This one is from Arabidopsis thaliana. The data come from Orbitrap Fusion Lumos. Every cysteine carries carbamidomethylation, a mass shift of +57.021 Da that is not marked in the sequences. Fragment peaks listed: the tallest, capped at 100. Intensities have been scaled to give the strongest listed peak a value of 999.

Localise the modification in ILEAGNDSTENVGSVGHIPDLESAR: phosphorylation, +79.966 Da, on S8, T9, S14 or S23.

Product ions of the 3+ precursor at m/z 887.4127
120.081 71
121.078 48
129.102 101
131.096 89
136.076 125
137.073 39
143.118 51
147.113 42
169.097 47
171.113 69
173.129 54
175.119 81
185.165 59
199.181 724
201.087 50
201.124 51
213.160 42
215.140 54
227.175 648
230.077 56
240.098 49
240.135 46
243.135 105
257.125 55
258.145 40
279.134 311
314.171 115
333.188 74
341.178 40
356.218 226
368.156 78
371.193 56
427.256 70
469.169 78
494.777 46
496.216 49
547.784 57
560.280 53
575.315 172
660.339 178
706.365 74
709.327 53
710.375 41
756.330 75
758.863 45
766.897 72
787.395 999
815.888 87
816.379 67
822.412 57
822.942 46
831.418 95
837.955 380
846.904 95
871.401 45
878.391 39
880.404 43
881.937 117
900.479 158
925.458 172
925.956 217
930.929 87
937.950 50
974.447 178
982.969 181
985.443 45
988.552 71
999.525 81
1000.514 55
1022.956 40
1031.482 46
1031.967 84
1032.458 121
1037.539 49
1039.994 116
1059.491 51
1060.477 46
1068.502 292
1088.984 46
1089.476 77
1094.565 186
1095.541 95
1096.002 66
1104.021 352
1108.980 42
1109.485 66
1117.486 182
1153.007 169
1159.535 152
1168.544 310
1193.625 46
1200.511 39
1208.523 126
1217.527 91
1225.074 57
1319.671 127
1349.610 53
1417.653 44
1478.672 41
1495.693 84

Putting the modification on S14 matches y13++ at 709.327, y14++ at 758.863 and y15++ at 815.888; putting it on T9 does not. The modification must be on S14, not on S8, to fit y13++ at 709.327, y15++ at 815.888 and y17++ at 930.929. The ion evidence from y5+ at 575.315, y7+ at 787.395 and y10+ at 1094.565 matches a modified S14 and not a modification on S23. Result: site S14, ILEAGNDSTENVGS(ph)VGHIPDLESAR.

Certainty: 99%
Annotation: 175.119 (y1+); 199.181 (a2+); 201.087 (EA internal); 215.140 (LE-CO internal); 227.175 (b2+); 230.077 (ND internal); 243.135 (LE internal); 314.171 (LEA internal); 333.188 (y3+); 356.218 (b3+); 371.193 (LEAG internal); 427.256 (b4+); 547.784 (y10++); 575.315 (y5+); 660.339 (y13-H3PO4++); 709.327 (y13++); 758.863 (y14++); 766.897 (y15-H3PO4++); 787.395 (y7+); 815.888 (y15++); 816.379 (y15++ M+1); 831.418 (y16-H3PO4++); 871.401 (y16-H2O++); 880.404 (y16++); 881.937 (y17-H3PO4++); 900.479 (y8+); 925.458 (y18-H3PO4++); 925.956 (y18-H3PO4++ M+1); 930.929 (y17++); 974.447 (y18++); 982.969 (y19-H3PO4++); 1022.956 (y19-H2O++); 1031.967 (y19++); 1032.458 (y19++ M+1); 1037.539 (y9+); 1039.994 (y20-H3PO4++); 1068.502 (y21-H3PO4++); 1088.984 (y20++); 1089.476 (y20++ M+1); 1094.565 (y10+); 1104.021 (y22-H3PO4++); 1108.980 (y21-NH3++); 1109.485 (y21-NH3++ M+1); 1117.486 (y21++); 1153.007 (y22++); 1168.544 (y23-H3PO4++); 1193.625 (y11+); 1208.523 (y23-H2O++); 1217.527 (y23++); 1225.074 (y24-H3PO4++); 1319.671 (y13-H3PO4+); 1417.653 (y13+)